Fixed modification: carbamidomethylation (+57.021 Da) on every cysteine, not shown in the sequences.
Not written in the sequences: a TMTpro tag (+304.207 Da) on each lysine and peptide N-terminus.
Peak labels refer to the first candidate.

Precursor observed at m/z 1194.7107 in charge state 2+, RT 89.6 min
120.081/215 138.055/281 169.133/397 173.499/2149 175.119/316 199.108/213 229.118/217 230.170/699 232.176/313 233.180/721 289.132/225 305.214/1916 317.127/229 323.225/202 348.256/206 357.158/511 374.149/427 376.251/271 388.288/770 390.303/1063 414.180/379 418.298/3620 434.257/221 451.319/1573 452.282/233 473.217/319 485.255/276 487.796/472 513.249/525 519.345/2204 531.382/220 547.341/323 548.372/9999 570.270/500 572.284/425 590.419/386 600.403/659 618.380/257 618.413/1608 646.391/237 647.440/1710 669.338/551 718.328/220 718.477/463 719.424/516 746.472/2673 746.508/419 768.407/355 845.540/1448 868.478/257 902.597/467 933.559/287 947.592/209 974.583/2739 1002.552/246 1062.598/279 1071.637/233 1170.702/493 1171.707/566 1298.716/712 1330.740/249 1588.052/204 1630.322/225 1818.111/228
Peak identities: y2 (548.372) | b1 (418.298) | b6 (974.583) | b4 (746.472) | b2 (519.345) | whole tag (305.214) | y3 (647.440) | b3 (618.413) | y1 (451.319) | b5 (845.540) | a1 (390.303) | b3-H2O (600.403) | b8 isotope (1171.707) | internal PVCGV (513.249) | internal PVC (357.158) | internal PVCGVG (570.270) | b8 (1170.702) | y6 (902.597) | a4 (718.477) | internal CGVG (374.149) | y4 (746.508) | a3 (590.419) | internal PVCG (414.180) | b9 (1330.740) | b7 (1071.637) | internal VCG (317.127) | internal VE (229.118)
Rank 1: ITVQVEPVCGVGVVVPK 0.99
Mods: only the fixed ones
Elemental formula: C96[13C]14H188N22[15N]4O29S
Mass error: -1.6 ppm
Intensity explained: 72%
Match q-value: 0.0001
Protein: Phosphatidylinositol 4-phosphate 5-kinase type-1 gamma (Pip5k1c, Q5I6B8)
Position in protein: 573-589
Stretches of unproven order: G10-V11, G12-V13

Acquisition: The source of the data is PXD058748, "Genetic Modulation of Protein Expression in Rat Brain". Source species: Rattus norvegicus. Sample details: material: whole brain. enzyme=trypsin. MS/MS on Orbitrap Fusion, fragmentation by HCD.